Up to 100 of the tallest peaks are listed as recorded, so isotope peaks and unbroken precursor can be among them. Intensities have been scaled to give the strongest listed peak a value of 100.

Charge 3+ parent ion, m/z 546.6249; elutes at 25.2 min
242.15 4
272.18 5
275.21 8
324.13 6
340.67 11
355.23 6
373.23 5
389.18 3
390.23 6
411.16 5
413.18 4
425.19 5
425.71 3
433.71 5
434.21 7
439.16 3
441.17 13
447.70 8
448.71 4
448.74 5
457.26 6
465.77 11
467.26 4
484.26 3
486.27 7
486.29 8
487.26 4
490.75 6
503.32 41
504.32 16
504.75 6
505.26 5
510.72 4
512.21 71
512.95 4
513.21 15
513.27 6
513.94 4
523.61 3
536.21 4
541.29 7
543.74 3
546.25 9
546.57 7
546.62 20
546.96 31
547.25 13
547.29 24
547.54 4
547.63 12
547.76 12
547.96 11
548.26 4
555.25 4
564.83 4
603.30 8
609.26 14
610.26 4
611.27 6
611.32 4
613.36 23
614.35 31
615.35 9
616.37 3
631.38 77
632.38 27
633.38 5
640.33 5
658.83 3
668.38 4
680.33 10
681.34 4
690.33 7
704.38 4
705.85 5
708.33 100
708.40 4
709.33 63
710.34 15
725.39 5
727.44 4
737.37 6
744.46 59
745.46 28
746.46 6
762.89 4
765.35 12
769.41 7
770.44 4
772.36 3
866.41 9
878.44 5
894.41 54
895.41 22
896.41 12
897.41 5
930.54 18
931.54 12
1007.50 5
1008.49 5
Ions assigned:
242.15	int(IQ)
275.21	y2
324.13	int(DHA)
355.23	int(IQI)
390.23	y3
411.16	int(SDHA)
413.18	a4
441.17	b4
447.70	b8^2+
457.26	y7-17^2+
465.77	y7^2+
486.29	y4-17
503.32	y4
504.32	y4 isotope
512.21	b5
513.21	b5 isotope
546.62	prec^3+
546.96	prec^3+ isotope
547.29	prec^3+ 2nd isotope
547.63	prec^3+ 3rd isotope
609.26	b6
610.26	b6 isotope
613.36	y5-18
614.35	y5-17
615.35	y5-17 isotope
631.38	y5
632.38	y5 isotope
633.38	y5 2nd isotope
680.33	a7
681.34	a7 isotope
690.33	b7-18
708.33	b7
709.33	b7 isotope
710.34	b7 2nd isotope
725.39	y12^2+
727.44	y6-17
737.37	b13-18^2+
744.46	y6
745.46	y6 isotope
866.41	a8
894.41	b8
895.41	b8 isotope
896.41	b8 2nd isotope
897.41	b8 3rd isotope
930.54	y7
931.54	y7 isotope
1007.50	b9
Match: TSDHAPVWIQIDKK (0.99)
Mods: none; Formula: C74H116N20O22; Calculated mass: 1636.8573 Da; Precursor mass error: -2.7 ppm; Share of listed intensity explained: 77%; Bond coverage: 10 of 13; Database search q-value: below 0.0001; Stretches of unproven order: T1-S2, D3-H4

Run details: Sample from Flavobacterium sp. F52. Conditions of this sample: strain: DSM2064 (UW101); material: whole cells; medium: minimal A medium with xyloglucan. For digestion, trypsin was used. Mass spectrometer used: Orbitrap Fusion.